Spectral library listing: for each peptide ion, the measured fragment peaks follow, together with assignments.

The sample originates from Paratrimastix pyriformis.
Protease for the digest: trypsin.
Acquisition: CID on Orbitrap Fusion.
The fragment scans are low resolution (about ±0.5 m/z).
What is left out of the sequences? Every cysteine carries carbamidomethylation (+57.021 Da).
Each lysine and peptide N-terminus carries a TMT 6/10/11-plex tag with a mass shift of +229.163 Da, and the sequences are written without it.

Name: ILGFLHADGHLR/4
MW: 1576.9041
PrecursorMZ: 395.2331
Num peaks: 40
175.15 6 y1
195.16 7
209.13 8
213.19 12 y3++
224.21 9
241.77 78 y4++
245.73 4
251.20 7
269.26 41 y7+++
288.29 37 y2
299.29 4 y5++
306.97 25 y8+++
324.22 4
325.82 7 y6-H2O++
334.85 25 y6++
343.35 25 b1
355.90 10 y9+++
374.92 10 y10+++
403.35 59 y7++
421.64 26
431.00 10 b10+++
442.13 5
456.00 23 b6++
459.89 36 y8++
482.30 11 y4
491.44 4 b7++
512.52 3
513.40 39 b3
514.34 6 b3 isotope
533.37 10 y9++
548.93 100 b8++
561.95 31 y10++
577.43 14 b9++
597.31 15 y5
659.55 4
660.41 45 b4
661.43 9 b4 isotope
668.28 19 y6
773.52 18 b5
774.68 3 b5 isotope
Match confidence: very strong, 99%